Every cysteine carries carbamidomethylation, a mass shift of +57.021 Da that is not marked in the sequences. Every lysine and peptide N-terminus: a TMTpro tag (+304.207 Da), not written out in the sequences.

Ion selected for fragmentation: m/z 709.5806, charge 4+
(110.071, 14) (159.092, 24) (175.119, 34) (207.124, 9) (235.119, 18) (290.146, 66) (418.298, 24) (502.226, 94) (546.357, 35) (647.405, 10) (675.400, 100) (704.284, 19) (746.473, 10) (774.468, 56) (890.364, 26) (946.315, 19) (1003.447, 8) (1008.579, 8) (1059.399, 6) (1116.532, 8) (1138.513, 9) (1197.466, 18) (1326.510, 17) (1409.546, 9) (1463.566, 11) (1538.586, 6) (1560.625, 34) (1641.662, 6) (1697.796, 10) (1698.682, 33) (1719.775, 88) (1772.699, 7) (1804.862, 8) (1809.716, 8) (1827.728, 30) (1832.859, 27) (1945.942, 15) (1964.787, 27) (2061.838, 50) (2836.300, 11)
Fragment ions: 110.07 = immonium H, 159.09 = immonium W, 175.12 = y1, 207.12 = internal PH-CO, 235.12 = internal PH, 290.15 = y2, 418.30 = b1, 502.23 = y4, 546.36 = b2, 647.41 = a3, 675.40 = b3, 704.28 = y6, 746.47 = a4, 774.47 = b4, 890.36 = y7, 1003.45 = y8, 1008.58 = b6, 1116.53 = y9, 1641.66 = y13, 1698.68 = y14, 1719.78 = b12, 1804.86 = a13, 1809.72 = y15-H2O, 1827.73 = y15, 1832.86 = b13, 1945.94 = b14, 1964.79 = y16, 2061.84 = y17
Candidates:
1) LQEVPHEGPMCDLLWSDPDDR and a sodium ion in place of a proton (+21.982 Da), position not fixed by the fragments (confidence 0.90)
Observed mass: 2834.293 Da

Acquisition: The origin of the sample is Rattus norvegicus. Experimental condition: material: hippocampus; time: young adult (8 weeks old at start); tmt mix: ethanol gavage and water gavage rats; fraction: 15. Digestion enzyme: trypsin. The instrument in this experiment was Q Exactive HF.